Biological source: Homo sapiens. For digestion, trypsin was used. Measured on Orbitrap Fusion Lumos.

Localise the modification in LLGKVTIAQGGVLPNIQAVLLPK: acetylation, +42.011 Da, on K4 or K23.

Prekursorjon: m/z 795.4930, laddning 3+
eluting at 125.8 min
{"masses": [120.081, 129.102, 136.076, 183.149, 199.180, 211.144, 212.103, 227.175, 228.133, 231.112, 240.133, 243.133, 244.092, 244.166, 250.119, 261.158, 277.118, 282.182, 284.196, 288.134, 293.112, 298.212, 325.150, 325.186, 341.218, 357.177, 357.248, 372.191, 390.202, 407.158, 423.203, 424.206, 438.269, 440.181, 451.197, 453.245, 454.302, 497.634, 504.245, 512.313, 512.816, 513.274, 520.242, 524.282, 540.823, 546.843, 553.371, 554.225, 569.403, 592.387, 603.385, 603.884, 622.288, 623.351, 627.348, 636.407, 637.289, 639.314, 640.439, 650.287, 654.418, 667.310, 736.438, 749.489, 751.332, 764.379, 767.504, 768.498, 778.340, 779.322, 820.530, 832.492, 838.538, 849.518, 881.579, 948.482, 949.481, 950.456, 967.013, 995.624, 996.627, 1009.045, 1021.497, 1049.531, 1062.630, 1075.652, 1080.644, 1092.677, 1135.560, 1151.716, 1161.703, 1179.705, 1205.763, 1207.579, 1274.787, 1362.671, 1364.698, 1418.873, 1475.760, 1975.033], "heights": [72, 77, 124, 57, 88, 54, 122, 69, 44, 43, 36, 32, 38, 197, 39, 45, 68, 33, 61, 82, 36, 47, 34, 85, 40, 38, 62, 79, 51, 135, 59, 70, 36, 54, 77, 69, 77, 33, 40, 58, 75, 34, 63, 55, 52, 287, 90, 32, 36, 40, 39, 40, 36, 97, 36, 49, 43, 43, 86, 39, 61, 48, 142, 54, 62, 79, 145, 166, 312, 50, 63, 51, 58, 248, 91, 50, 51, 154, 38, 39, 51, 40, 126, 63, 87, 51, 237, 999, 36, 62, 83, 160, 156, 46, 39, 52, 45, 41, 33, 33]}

The modification must be on K4, not on K23, to fit y10^2 at 546.843, b11 at 1080.644 and y10 at 1092.677. The peptide is LLGK[Acetyl]VTIAQGGVLPNIQAVLLPK; the site is K4.

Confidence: 0.85
Peak identities:
244.166  y2
357.248  y3
569.403  y5
640.439  y6
768.498  y7
881.579  y8
995.624  y9
1092.677  y10
546.843  y10^2
1205.763  y11
603.385  y11^2
1418.873  y14
227.175  b2
284.196  b3
454.302  b4
553.371  b5
654.418  b6
767.504  b7
838.538  b8
512.313  b10^2
1080.644  b11
540.823  b11^2
1179.705  b12
129.102  y1-H2O
1075.652  y10-NH3
636.407  b6-H2O
749.489  b7-H2O
820.530  b8-H2O
1062.630  b11-H2O
1161.703  b12-H2O
1274.787  b13-H2O
199.180  a2
1151.716  a12
183.149  int(LP-CO)
211.144  int(LP)
212.103  int(PN)
228.133  int(GK[Acetyl])
325.186  int(LPN)
341.218  int(LGK[Acetyl])
438.269  int(LPNI)
453.245  int(PNIQ)
524.282  int(PNIQA)
623.351  int(PNIQAV)
512.816  b10^2 13C
603.884  y11^2 13C